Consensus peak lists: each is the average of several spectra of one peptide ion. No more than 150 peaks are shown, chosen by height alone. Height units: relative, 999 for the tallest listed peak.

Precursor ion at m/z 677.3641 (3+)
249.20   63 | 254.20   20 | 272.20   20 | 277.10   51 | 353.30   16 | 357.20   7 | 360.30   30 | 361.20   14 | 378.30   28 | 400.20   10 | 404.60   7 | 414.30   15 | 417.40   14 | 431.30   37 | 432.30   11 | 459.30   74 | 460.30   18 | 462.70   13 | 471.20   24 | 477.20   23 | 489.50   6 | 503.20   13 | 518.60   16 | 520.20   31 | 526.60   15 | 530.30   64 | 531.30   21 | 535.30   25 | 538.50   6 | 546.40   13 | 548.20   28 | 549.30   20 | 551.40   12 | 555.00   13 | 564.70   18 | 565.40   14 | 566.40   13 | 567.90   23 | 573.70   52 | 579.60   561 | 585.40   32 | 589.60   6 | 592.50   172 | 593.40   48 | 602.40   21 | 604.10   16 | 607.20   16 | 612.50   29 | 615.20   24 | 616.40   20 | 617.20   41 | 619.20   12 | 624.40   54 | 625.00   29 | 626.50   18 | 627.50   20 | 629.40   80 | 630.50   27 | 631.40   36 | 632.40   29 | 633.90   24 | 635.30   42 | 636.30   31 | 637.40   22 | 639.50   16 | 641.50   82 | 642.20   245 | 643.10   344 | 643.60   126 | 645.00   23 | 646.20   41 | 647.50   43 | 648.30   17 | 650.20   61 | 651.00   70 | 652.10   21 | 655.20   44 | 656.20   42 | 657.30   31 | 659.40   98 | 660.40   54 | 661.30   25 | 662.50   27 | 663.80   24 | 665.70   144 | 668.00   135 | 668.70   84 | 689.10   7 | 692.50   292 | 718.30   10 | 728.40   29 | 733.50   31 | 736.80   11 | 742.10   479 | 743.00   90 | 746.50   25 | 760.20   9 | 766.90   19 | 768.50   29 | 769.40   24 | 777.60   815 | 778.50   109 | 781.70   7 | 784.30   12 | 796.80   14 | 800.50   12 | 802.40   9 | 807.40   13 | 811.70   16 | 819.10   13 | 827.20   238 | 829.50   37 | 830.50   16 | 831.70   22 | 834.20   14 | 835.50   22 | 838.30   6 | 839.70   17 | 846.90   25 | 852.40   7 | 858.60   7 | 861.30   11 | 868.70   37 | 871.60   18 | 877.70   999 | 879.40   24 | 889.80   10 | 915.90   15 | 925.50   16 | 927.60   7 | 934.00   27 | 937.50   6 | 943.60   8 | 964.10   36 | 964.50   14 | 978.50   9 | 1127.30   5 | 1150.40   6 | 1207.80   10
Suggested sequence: YLTVAVVTNQNNANQKPR - high, 99%
Modifications: none; Theoretical neutral mass: 2029.0705 Da; Matched intensity: 64%; Backbone bonds with an ion: 12 of 17; From protein: Eukaryotic translation initiation factor 3 subunit E (int6, O94513); Taxon: Schizosaccharomyces pombe; Order taken from the database: Q10-N12, N14-K16, P17-R18
Fragment assignments: y16^2+ at 877.70, y14^2+ at 777.60, y16-H2O^3+ at 579.60, y13^2+ at 742.10, y11^2+ at 643.10, y12^2+ at 692.50, y5 at 642.20, y15^2+ or y7 at 827.20, y10^2+ at 592.50, b12^2+ at 659.40, b6-H2O at 629.40, b4-H2O at 459.30, b5-H2O at 530.30, a2 at 249.20, y5-H2O at 624.40, b2 at 277.10, b6 at 647.50, b8-H2O at 829.50, b7-H2O at 728.40, b5 at 548.20, b3 at 378.30, y17^2+ at 934.00, b6-H2O 13C at 630.50, y9^2+ at 535.30, b7 at 746.50, b4 at 477.20, b5-H2O 13C at 531.30, y2 at 272.20, b4-H2O 13C at 460.30, b8-H2O 13C at 830.50

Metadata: Sample origin: Schizosaccharomyces pombe. Fragmentation = CID. MS2 resolution: low (0.5 m/z tolerance).